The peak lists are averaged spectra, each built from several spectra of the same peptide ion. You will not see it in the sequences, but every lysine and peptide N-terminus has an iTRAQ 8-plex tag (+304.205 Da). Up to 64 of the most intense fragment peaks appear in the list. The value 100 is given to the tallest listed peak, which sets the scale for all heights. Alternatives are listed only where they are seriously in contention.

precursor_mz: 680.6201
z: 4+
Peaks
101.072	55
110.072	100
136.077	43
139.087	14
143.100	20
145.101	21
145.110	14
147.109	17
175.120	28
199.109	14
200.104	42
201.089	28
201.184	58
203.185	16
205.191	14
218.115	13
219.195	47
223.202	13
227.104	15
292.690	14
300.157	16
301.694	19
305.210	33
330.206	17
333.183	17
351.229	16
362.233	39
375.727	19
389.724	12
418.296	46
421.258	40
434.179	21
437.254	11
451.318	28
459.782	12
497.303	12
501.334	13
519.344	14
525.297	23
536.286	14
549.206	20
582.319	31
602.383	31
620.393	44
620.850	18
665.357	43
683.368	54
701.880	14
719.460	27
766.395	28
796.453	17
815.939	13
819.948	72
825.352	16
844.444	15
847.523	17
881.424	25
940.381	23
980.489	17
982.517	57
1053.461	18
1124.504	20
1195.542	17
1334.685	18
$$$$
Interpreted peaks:
- 175.120: y1 +R
- 421.258: y3 +VF
- 536.286: y4 +D
- 766.395: y6 +MV
- 881.424: y7 +D
- 980.489: y8 +V
- 819.948: y11 2+ +PEK
- 362.233: b1 +G
- 525.297: b2 +Y
- 582.319: b3 +G
- 683.368: b4 +T
- 796.453: b5 +L
- 982.517: b7 +AD
- 665.357: b4-H2O
- 497.303: a2
- 300.157: int LAD
- 136.077: imm Y
- 305.210: cleaved tag
ID: GYGTLADVPEKVDMVDVFR
Probability: 99%
Mods: only the fixed ones; Elemental formula: C108[13C]14H195N29[15N]2O36S; Monoisotopic mass: 2718.4512 Da; Explained intensity: 36%; Backbone bonds with an ion: 13 of 18; From protein: Uncharacterized protein YccU (yccU, P75874); Residues: 60-78; Taxon: Escherichia coli; Residues the ladder does not order: A6-D7, P9-K11, M14-V15, V17-F18

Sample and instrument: Sample source (organism): Escherichia coli. Spectra were acquired by HCD fragmentation.